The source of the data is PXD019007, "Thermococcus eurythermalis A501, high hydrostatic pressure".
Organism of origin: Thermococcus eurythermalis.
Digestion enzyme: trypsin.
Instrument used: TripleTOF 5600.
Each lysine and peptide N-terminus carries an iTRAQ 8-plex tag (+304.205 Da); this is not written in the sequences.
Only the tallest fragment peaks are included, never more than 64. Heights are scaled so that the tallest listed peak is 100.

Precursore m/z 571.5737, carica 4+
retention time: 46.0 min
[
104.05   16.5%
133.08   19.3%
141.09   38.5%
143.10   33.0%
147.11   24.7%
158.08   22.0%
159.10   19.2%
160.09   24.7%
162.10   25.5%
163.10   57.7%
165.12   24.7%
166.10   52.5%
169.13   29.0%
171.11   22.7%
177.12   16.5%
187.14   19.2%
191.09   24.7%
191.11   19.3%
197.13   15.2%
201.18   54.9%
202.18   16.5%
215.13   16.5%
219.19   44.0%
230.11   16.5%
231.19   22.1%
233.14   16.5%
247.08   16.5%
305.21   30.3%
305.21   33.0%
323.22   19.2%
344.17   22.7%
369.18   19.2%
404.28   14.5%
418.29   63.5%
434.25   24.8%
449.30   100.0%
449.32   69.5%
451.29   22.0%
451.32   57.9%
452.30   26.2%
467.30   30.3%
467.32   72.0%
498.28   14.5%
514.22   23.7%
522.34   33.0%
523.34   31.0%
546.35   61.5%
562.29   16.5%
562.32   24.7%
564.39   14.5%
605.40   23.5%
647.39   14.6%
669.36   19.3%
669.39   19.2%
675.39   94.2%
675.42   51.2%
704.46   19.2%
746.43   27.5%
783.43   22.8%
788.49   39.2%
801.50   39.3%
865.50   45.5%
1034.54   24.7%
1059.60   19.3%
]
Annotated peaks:
451.32 → y1
522.34 → y2
669.39 → y3
865.50 → y5
418.29 → b1
546.35 → b2
675.39 → b3
788.49 → b4
1034.54 → b6
704.46 → y4-CH4SO
647.39 → a3
104.05 → imm M
305.21 → whole tag
Call: IQEIMDAVTIPVM[+15.9949]AK
Assignment confidence: 0.99
Mods: oxidation on M13; Error: -8.0 ppm; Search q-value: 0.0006; From protein: Pyridoxal 5'-phosphate synthase subunit PdxS (pdxS, A0A097QR83); Protein positions: 73-87; Organism: Thermococcus eurythermalis; Stretches of unproven order: M5-D6, A7-I10, P11-V12